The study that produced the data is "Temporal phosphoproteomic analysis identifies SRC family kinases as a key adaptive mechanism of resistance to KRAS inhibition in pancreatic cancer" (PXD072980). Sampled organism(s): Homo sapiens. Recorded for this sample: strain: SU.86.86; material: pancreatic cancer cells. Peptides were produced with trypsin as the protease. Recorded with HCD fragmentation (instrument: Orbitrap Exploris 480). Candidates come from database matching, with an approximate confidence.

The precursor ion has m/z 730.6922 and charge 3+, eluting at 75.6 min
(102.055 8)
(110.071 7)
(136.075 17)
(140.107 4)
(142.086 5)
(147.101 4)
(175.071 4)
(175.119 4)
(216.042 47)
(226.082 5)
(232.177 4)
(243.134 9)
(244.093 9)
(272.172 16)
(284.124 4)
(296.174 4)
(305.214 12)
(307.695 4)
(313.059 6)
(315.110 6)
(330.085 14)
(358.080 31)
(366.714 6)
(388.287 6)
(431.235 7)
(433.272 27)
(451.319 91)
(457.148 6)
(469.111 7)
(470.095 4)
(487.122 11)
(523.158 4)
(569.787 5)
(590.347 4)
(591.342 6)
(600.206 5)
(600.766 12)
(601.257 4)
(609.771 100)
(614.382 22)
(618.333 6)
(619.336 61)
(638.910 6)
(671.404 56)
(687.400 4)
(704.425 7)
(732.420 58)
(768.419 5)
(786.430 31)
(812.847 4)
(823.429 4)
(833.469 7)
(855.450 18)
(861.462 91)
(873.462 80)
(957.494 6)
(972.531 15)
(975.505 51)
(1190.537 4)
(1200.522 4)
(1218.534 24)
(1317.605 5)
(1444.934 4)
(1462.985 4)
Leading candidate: [+304.2071]-QGELENY[+79.9663]VSDGYK[+304.2071] (0.99)
Modified residues: a TMTpro tag on the N-terminus, phosphorylation on Y7 and a TMTpro tag on K13
Monoisotopic mass: 2189.0539 Da
Error: +0.4 ppm
Explained intensity: 77%
Bonds covered: 11 of 12
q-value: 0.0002
From protein: BAR/IMD domain-containing adapter protein 2 (BAIAP2, Q9UQB8)
Organism: Homo sapiens
Precursor neutral mass: 2189.055 Da
Stretches of unproven order: G2-E3
Fragment ions:
(102.055 8) immonium E
(110.071 7) n/a
(136.075 17) immonium Y
(140.107 4) n/a
(142.086 5) n/a
(147.101 4) n/a
(175.071 4) n/a
(175.119 4) n/a
(216.042 47) immonium Y(ph)
(226.082 5) internal-EN-H2O
(232.177 4) n/a
(243.134 9) internal-EL
(244.093 9) internal-EN
(272.172 16) n/a
(284.124 4) n/a
(296.174 4) n/a
(305.214 12) intact tag
(307.695 4) y2++
(313.059 6) n/a
(315.110 6) n/a
(330.085 14) internal-NY[+79.9663]-CO
(358.080 31) internal-NY[+79.9663]
(366.714 6) n/a
(388.287 6) n/a
(431.235 7) n/a
(433.272 27) b1
(451.319 91) y1
(457.148 6) internal-NY[+79.9663]V
(469.111 7) internal-ENY[+79.9663]-H2O
(470.095 4) n/a
(487.122 11) internal-ENY[+79.9663]
(523.158 4) n/a
(569.787 5) n/a
(590.347 4) n/a
(591.342 6) a3
(600.206 5) internal-LENY[+79.9663]
(600.766 12) n/a
(601.257 4) n/a
(609.771 100) n/a
(614.382 22) y2
(618.333 6) n/a
(619.336 61) b3
(638.910 6) n/a
(671.404 56) y3
(687.400 4) n/a
(704.425 7) a4
(732.420 58) b4
(768.419 5) y4-H2O
(786.430 31) y4
(812.847 4) n/a
(823.429 4) n/a
(833.469 7) a5
(855.450 18) y5-H2O
(861.462 91) b5
(873.462 80) y5
(957.494 6) b6-H2O
(972.531 15) y6
(975.505 51) b6
(1190.537 4) a7
(1200.522 4) b7-H2O
(1218.534 24) b7
(1317.605 5) b8
(1444.934 4) n/a
(1462.985 4) n/a